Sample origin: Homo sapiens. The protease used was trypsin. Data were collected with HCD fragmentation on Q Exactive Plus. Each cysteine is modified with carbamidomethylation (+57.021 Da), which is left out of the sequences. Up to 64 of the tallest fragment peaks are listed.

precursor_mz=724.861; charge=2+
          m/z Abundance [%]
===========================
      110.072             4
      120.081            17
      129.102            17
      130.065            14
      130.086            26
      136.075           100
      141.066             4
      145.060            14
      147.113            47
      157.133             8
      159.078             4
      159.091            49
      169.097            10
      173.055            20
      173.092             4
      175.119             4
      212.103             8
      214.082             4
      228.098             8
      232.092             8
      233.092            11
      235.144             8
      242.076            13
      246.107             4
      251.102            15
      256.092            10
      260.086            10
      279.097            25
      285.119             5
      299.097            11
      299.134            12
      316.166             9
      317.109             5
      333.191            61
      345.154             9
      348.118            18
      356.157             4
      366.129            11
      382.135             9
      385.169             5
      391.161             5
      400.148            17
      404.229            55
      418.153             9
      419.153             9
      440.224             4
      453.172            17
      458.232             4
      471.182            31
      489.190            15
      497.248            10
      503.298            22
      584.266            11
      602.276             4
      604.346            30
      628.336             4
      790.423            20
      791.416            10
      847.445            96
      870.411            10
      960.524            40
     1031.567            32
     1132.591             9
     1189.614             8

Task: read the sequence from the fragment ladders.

For precursor m/z 724.861 and charge 2+: neutral mass 1447.707 Da.

Here is the y series, read from the C-terminus and starting from water plus a proton (19.018):
y1 147.113: +128.095 = K
y2 333.191: +186.078 = W
y3 404.229: +71.038 = A
y4 503.298: +99.069 = V
y5 604.346: +101.048 = T
y6 790.423: +186.077 = W
y7 847.445: +57.022 = G
y8 960.524: +113.079 = L/I
y9 1031.567: +71.043 = A
MH+ - last y ion: 417.15 = a stretch of undetermined residues

Take a proton (1.007) as the start and read the b series from the N-terminus:
b2 173.055: +172.048 = a gap (could be D + G, in either order)
b3 260.086: +87.031 = S
b4 317.109: +57.023 = G
b5 418.153: +101.044 = T
b6 489.190: +71.037 = A
b7 602.276: +113.086 = L/I

Together the steps give (172.048 Da)SGTALGWTVAWK, with each open stretch written as its mass. Leu and Ile weigh the same, so both are written L.

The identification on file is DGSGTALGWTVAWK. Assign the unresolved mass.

172.048 = DG (calculated 172.048)
Total: 1447.710 Da calculated, 1447.707 Da from the precursor.

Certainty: 99%
Assigned peaks: y7 = 847.445, y2 = 333.191, y3 = 404.229, Imm-W = 159.091, y1 = 147.113, y8 = 960.524, y9 = 1031.567, b6-18 = 471.182, y5 = 604.346, y1-17 = 130.086, y4 = 503.298, y6 = 790.423, b2 = 173.055, y1-18 = 129.102, b5-18 = 400.148, b6 = 489.190, a2 = 145.060, b3-18 = 242.076, b4-18 = 299.097, b7-18 = 584.266, b3 = 260.086, internal GWT = 345.154, b5 = 418.153, y2-17 = 316.166, internal SGT-18 = 228.098, a3 = 232.092, b4 = 317.109, internal TA = 173.092, b7 = 602.276, internal SGT = 246.107